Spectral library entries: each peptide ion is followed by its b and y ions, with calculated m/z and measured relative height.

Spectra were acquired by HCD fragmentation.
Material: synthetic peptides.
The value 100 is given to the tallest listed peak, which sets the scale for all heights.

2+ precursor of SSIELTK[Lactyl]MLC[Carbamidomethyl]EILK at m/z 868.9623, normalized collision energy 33
```
147.113 = 71 [y1]
175.071 = 27 [b2]
260.197 = 72 [y2]
288.155 = 72 [b3]
373.281 = 44 [y3]
417.198 = 100 [b4]
453.743 = 17 [y7^2]
502.324 = 49 [y4]
530.282 = 15 [b5]
631.330 = 13 [b6]
831.446 = 8 [b7]
962.486 = 7 [b8]
```

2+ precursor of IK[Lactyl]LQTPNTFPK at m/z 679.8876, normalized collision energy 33
```
147.113 = 8 [y1]
244.166 = 38 [y2]
314.207 = 97 [b2]
352.192 = 1 [y6^2]
391.234 = 12 [y3]
427.292 = 21 [b3]
434.250 = 1 [b7^2]
484.774 = 1 [b8^2]
492.282 = 6 [y4]
555.350 = 2 [b4]
606.325 = 3 [y5]
623.346 = 2 [y10^2]
656.398 = 3 [b5]
703.377 = 56 [y6]
804.425 = 35 [y7]
932.484 = 34 [y8]
1045.568 = 100 [y9]
1245.684 = 7 [y10]
```

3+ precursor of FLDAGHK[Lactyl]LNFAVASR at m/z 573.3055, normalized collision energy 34
```
175.119 = 32 [y1]
216.632 = 3 [y4^2]
261.160 = 32 [b2]
262.151 = 11 [y2]
333.188 = 58 [y3]
376.187 = 13 [b3]
421.214 = 2 [b7^2]
432.257 = 90 [y4]
503.294 = 83 [y5]
534.777 = 5 [b9^2]
607.836 = 37 [y10^2]
636.346 = 16 [y11^2]
641.304 = 5 [b6]
650.362 = 56 [y6]
671.865 = 22 [y12^2]
693.364 = 5 [b12^2]
729.378 = 74 [y13^2]
764.405 = 78 [y7]
785.920 = 23 [y14^2]
841.420 = 17 [b7]
877.489 = 100 [y8]
954.504 = 11 [b8]
1068.547 = 22 [b9]
1077.605 = 90 [y9]
1214.664 = 4 [y10]
1271.686 = 4 [y11]
1286.653 = 2 [b11]
```

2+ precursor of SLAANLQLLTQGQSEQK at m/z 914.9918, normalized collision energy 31
```
147.113 = 9 [y1]
201.123 = 58 [b2]
272.160 = 100 [b3]
275.171 = 19 [y2]
343.198 = 44 [b4]
404.214 = 5 [y3]
457.241 = 21 [b5]
491.246 = 28 [y4]
570.325 = 16 [b6]
619.305 = 9 [y5]
676.326 = 44 [y6]
698.383 = 3 [b7]
804.385 = 17 [y7]
811.467 = 6 [b8]
814.934 = 1 [y15^2]
871.476 = 4 [y16^2]
905.432 = 61 [y8]
924.551 = 1 [b9]
1018.516 = 46 [y9]
1131.600 = 39 [y10]
1153.658 = 1 [b11]
1210.679 = 1 [b12]
1259.659 = 45 [y11]
1372.743 = 19 [y12]
1486.786 = 11 [y13]
1557.823 = 1 [y14]
```

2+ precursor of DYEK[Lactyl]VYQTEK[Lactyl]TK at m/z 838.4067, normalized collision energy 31
```
147.113 = 21 [y1]
248.160 = 17 [y2]
279.098 = 34 [b2]
408.140 = 27 [b3]
448.277 = 43 [y3]
485.248 = 1 [y7^2]
577.319 = 24 [y4]
608.256 = 39 [b4]
634.840 = 5 [y9^2]
678.367 = 36 [y5]
707.325 = 22 [b5]
765.354 = 6 [b11^2]
806.425 = 31 [y6]
870.388 = 2 [b6]
969.489 = 100 [y7]
1068.557 = 31 [y8]
1268.673 = 2 [y9]
1397.716 = 1 [y10]
```

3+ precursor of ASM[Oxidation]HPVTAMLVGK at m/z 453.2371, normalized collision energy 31
```
147.113 = 100 [y1]
152.105 = 1 [y3^2]
159.076 = 38 [b2]
204.134 = 68 [y2]
208.647 = 2 [y4^2]
303.203 = 34 [y3]
306.112 = 3 [b3]
320.150 = 1 [b6^2]
360.210 = 6 [y7^2]
370.673 = 3 [b7^2]
406.192 = 12 [b8^2]
416.287 = 38 [y4]
443.171 = 22 [b4]
458.270 = 12 [y9^2]
471.712 = 1 [b9^2]
526.800 = 16 [y10^2]
547.327 = 19 [y5]
600.317 = 16 [y11^2]
606.299 = 2 [b12^2]
618.364 = 24 [y6]
643.833 = 11 [y12^2]
719.412 = 63 [y7]
740.340 = 13 [b7]
811.377 = 11 [b8]
818.480 = 4 [y8]
915.533 = 38 [y9]
942.417 = 4 [b9]
1052.592 = 1 [y10]
```

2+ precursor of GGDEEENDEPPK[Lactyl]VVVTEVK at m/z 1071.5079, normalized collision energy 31
```
115.050 = 1 [b2]
147.113 = 10 [y1]
230.077 = 11 [b3]
246.181 = 15 [y2]
359.120 = 14 [b4]
375.224 = 5 [y3]
476.271 = 20 [y4]
488.162 = 13 [b5]
575.340 = 24 [y5]
584.353 = 16 [y10^2]
617.205 = 10 [b6]
674.408 = 25 [y6]
731.248 = 2 [b7]
734.807 = 1 [b13^2]
773.477 = 11 [y7]
846.275 = 10 [b8]
973.593 = 3 [y8]
975.317 = 12 [b9]
1070.646 = 13 [y9]
1167.698 = 100 [y10]
1296.741 = 11 [y11]
1369.539 = 3 [b12]
1411.768 = 10 [y12]
1468.607 = 2 [b13]
1525.811 = 9 [y13]
1567.676 = 2 [b14]
1654.853 = 3 [y14]
1666.744 = 1 [b15]
```

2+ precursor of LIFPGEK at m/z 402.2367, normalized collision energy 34
```
147.113 = 14 [y1]
227.175 = 16 [b2]
276.155 = 10 [y2]
333.177 = 27 [y3]
430.230 = 100 [y4]
577.298 = 48 [y5]
690.382 = 3 [y6]
```

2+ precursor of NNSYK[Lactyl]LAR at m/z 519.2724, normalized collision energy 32
```
175.119 = 39 [y1]
229.093 = 53 [b2]
246.156 = 30 [y2]
280.182 = 4 [y4^2]
316.125 = 17 [b3]
359.240 = 66 [y3]
361.713 = 2 [y5^2]
432.217 = 2 [b7^2]
462.251 = 28 [y7^2]
559.356 = 75 [y4]
679.305 = 1 [b5]
722.420 = 57 [y5]
809.452 = 100 [y6]
923.495 = 22 [y7]
```

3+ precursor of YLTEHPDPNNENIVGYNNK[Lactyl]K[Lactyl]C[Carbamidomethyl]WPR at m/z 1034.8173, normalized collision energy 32
```
175.119 = 100 [y1]
272.172 = 76 [y2]
277.155 = 3 [b2]
378.202 = 1 [b3]
458.251 = 20 [y3]
477.222 = 1 [b8^2]
591.265 = 4 [b10^2]
618.282 = 3 [y4]
644.304 = 7 [b5]
655.786 = 14 [b11^2]
712.807 = 42 [b12^2]
741.357 = 2 [b6]
769.350 = 20 [b13^2]
856.384 = 23 [b7]
985.948 = 1 [b17^2]
1018.514 = 1 [y6]
1067.479 = 7 [b9]
1143.027 = 1 [b19^2]
1181.522 = 9 [b10]
1181.548 = 1 [y18^2]
1310.565 = 1 [b11]
1323.100 = 5 [b21^2]
1409.663 = 2 [y9]
1424.608 = 18 [b12]
1466.684 = 4 [y10]
1537.692 = 11 [b13]
1636.760 = 1 [b14]
```

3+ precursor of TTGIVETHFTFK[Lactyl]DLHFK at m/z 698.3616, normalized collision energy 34
```
147.113 = 26 [y1]
203.103 = 77 [b2]
260.124 = 35 [b3]
294.181 = 48 [y2]
373.208 = 11 [b4]
431.240 = 50 [y3]
472.277 = 6 [b5]
503.771 = 4 [y7^2]
544.324 = 58 [y4]
627.830 = 3 [y9^2]
659.351 = 22 [y5]
696.359 = 39 [y10^2]
746.883 = 30 [y11^2]
811.404 = 31 [y12^2]
859.467 = 31 [y6]
860.938 = 71 [y13^2]
917.480 = 12 [y14^2]
945.991 = 69 [y15^2]
996.515 = 8 [y16^2]
1006.536 = 40 [y7]
1107.583 = 87 [y8]
1254.652 = 100 [y9]
1391.711 = 33 [y10]
1492.758 = 22 [y11]
1621.801 = 8 [y12]
```